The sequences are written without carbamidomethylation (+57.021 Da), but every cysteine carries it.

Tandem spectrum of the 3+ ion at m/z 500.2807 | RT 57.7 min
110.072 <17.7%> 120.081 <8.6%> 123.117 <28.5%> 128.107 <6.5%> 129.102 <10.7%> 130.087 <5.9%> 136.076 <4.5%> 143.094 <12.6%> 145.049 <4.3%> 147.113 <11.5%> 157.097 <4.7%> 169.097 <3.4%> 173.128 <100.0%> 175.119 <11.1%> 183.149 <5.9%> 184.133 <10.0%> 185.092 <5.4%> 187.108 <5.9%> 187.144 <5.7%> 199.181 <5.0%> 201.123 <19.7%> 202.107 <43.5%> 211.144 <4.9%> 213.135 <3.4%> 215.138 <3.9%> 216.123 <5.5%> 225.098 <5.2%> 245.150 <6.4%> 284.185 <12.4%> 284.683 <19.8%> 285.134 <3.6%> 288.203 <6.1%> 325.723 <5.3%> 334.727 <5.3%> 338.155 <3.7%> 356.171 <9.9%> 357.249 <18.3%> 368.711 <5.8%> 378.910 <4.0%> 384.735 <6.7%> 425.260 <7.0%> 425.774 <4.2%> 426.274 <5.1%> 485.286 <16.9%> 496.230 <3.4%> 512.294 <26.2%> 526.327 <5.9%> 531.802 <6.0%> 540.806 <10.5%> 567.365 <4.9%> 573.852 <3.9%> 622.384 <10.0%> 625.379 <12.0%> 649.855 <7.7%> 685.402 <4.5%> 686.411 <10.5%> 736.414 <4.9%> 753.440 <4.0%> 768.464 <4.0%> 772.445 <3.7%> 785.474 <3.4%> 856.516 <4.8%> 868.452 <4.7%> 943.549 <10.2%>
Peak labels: y1+ at 147.113, y3+ at 357.249, y6+ at 686.411, y7+ at 785.474, y8+ at 856.516, y9+ at 943.549, y10++ at 540.806, y12++ at 649.855, b2+ at 201.123, y1-H2O+ at 129.102, y1-NH3+ at 130.087, y7-NH3++ at 384.735, y10-H2O++ at 531.802, a2+ at 173.128, int(AFH) at 356.171, immonium H at 110.072, immonium F at 120.081
Candidate sequences:
1) SIAFHSAVSLEPIK - secure
PTMs: none
Elemental formula: C69H111N17O20
Theoretical neutral mass: 1497.8191 Da
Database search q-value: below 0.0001
Protein's organism: Mus musculus
Observed mass: 1497.820 Da
Order not fixed by the main ion series: S1-I2, A3-F4, S9-E11, P12-I13
Looks chimeric with: ISIEM[Oxidation]HGTLEDQLSHLR/4 at m/z 499.50, with y1+ at 175.119, y2+ at 288.203, y3+ at 425.260, y4+ at 512.294, y5+ at 625.379, y6+ at 753.440

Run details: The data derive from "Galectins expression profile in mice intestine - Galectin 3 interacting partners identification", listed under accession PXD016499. The sample material stems from Mus musculus. Digestion protease: trypsin. The fragmentation method was HCD.